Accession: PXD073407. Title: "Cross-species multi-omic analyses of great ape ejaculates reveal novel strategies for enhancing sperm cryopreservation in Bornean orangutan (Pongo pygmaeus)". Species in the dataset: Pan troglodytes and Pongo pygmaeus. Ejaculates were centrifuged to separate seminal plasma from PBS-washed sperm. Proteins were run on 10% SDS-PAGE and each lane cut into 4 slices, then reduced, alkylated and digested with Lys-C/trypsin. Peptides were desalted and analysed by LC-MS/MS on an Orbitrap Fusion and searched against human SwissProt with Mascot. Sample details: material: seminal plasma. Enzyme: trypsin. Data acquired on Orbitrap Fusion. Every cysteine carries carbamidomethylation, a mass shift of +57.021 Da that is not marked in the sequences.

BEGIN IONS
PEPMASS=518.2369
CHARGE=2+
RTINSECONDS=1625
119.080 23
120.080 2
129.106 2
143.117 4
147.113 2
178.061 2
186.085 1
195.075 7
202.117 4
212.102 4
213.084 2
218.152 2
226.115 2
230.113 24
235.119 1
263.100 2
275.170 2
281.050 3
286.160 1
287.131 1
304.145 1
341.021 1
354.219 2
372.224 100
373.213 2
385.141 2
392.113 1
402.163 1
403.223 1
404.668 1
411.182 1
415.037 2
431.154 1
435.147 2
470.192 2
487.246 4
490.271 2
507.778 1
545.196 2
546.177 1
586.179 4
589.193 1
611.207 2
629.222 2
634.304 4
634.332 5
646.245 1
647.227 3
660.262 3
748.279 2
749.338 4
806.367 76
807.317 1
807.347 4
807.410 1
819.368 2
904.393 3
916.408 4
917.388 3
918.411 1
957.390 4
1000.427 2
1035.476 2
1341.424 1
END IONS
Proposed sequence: TQGDFDPGAK
ID confidence: 99%
Not ruled out: none in contention
Precursor error: -7.4 ppm; Explained intensity: 69%; Cleavages seen: 8 of 9; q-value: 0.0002; From protein: Angiotensin-converting enzyme (ACE, Q9GLN7); Precursor neutral mass: 1034.459 Da
Peak labels:
- 120.08: imm F
- 147.11: y1
- 202.12: a2
- 212.10: b2-H2O
- 213.08: b2-NH3
- 218.15: y2
- 230.11: b2
- 263.10: internal DF
- 275.17: y3
- 287.13: b3
- 372.22: y4
- 385.14: b4-NH3
- 402.16: b4
- 435.15: internal GDFD
- 487.25: y5
- 646.25: b6-H2O
- 647.23: b6-NH3
- 749.34: y7
- 806.37: y8
- 916.41: y9-H2O
- 917.39: y9-NH3
- 1035.48: prec